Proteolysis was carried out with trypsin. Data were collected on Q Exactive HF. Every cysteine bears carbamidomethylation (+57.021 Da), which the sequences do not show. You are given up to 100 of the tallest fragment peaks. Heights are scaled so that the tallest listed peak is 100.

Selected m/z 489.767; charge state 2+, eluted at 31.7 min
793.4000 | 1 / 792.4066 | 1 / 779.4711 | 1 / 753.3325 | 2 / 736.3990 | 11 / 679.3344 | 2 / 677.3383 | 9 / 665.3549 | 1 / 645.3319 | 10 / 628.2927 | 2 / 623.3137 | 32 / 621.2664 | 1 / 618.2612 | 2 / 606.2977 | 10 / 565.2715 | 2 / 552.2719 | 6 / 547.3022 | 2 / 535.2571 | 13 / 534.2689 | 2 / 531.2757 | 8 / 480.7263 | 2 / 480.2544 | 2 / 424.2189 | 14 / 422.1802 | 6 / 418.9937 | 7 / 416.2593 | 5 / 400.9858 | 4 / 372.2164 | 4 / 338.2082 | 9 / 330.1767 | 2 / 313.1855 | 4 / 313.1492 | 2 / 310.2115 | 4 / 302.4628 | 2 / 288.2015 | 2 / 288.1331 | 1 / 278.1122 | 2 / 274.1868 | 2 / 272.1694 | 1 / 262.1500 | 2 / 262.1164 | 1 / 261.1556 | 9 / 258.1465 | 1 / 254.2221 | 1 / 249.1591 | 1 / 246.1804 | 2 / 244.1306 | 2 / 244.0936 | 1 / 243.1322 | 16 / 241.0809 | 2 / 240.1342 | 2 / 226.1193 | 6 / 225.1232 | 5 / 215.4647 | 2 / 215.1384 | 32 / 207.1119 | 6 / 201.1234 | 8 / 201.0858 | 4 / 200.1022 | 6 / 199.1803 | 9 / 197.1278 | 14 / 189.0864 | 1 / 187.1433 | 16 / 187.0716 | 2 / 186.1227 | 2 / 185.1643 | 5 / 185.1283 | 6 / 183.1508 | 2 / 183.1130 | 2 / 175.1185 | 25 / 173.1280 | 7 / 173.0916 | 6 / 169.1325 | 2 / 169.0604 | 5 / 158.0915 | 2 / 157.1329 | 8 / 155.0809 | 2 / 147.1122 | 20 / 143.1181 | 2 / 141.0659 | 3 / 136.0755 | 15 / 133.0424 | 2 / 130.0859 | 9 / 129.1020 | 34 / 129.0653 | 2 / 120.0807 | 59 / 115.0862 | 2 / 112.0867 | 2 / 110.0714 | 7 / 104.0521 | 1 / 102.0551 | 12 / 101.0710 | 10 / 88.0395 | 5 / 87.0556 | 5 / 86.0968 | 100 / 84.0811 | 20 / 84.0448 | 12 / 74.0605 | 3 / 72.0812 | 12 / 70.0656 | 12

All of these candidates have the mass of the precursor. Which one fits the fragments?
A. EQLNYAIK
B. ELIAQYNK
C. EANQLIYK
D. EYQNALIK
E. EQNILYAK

(B)
Matched b and y ions by option: 1 for A, 7 for B, 2 for C, 1 for D and 1 for E.

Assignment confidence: 99%
Identified fragments: y1 at 147.1122, y2 at 261.1556, y3 at 424.2189, y4 at 552.2719, y5 at 623.3137, y6 at 736.3990, b2 at 243.1322, y1-H2O at 129.1020, y1-NH3 at 130.0859, y2-NH3 at 244.1306, y4-H2O at 534.2689, y4-NH3 at 535.2571, b2-H2O at 225.1232, b3-H2O at 338.2082, a1 at 102.0551, a2 at 215.1384, internal-IA-CO at 157.1329, internal-IA at 185.1283, internal-AQ at 200.1022, internal-YN at 278.1122, internal-IAQ at 313.1855, immonium E-H2O at 84.0448, immonium K-NH3 at 84.0811, immonium L/I at 86.0968, immonium N at 87.0556, immonium Q at 101.0710, immonium Y at 136.0755
Probably co-isolated: NKSPQSFAALCSR (3+, m/z 489.24): y1 at 175.1185, y2 at 262.1500, b3 at 330.1767, y3 at 422.1802, y5 at 606.2977, y6 at 677.3383